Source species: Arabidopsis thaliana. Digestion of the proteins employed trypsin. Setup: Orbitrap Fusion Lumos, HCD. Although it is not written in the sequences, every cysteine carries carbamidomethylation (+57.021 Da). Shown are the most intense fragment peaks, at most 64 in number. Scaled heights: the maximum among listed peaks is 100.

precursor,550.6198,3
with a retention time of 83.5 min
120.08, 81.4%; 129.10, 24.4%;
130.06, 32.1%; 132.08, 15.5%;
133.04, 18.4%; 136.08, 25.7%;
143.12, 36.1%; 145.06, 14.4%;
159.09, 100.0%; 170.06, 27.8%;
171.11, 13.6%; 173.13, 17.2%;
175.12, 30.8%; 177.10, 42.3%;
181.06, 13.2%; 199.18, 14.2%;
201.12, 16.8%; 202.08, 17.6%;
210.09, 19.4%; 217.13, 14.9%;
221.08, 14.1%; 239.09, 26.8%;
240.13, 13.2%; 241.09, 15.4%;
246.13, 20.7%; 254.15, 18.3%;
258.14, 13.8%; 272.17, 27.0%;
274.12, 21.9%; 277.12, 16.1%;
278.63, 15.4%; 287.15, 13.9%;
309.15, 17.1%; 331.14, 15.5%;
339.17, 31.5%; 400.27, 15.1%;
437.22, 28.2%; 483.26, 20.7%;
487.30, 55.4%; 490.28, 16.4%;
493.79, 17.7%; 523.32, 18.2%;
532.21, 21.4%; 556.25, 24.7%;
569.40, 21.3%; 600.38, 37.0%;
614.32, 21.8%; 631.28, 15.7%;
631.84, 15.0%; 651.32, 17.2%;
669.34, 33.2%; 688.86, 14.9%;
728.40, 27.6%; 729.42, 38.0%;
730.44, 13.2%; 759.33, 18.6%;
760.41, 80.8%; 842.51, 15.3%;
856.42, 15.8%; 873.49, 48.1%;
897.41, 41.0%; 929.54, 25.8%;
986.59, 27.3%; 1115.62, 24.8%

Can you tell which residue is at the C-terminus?
R, that is, arginine.

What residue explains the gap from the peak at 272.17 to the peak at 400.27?
The step is 128.10; lysine (K) has residue mass 128.09 and matches it.

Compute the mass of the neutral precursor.
Mass (neutral) 1648.838 Da, computed as (m/z − 1.00728) × 3.

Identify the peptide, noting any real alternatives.
WSNFELLCISKPR - secure, 99%

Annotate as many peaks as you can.
| m/z | ion |
|---|---|
| 159.09 | immonium W |
| 120.08 | immonium F |
| 760.41 | y_6 |
| 487.30 | y_4 |
| 873.49 | y_7 |
| 600.38 | y_5 |
| 175.12 | y_1 |
| 986.59 | y_8 |
| 272.17 | y_2 |
| 1115.62 | y_9 |
| 274.12 | b_2 |
| 246.13 | a_2 |
| 133.04 | immonium C(cam) |
| 493.79 | y_8^2 |
| 400.27 | y_3 |
| 631.84 | y_10^2 |
| 688.86 | y_11^2 |

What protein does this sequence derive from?
Septum site-determining protein minD homolog, chloroplastic (MIND1, Q9MBA2), residues 136 to 148 (other genes whose proteins hold it: 1).

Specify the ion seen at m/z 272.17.
m/z 272.17 is due to y_2, that is, the last 2 residues (PR), charge 1+.

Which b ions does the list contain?
b2.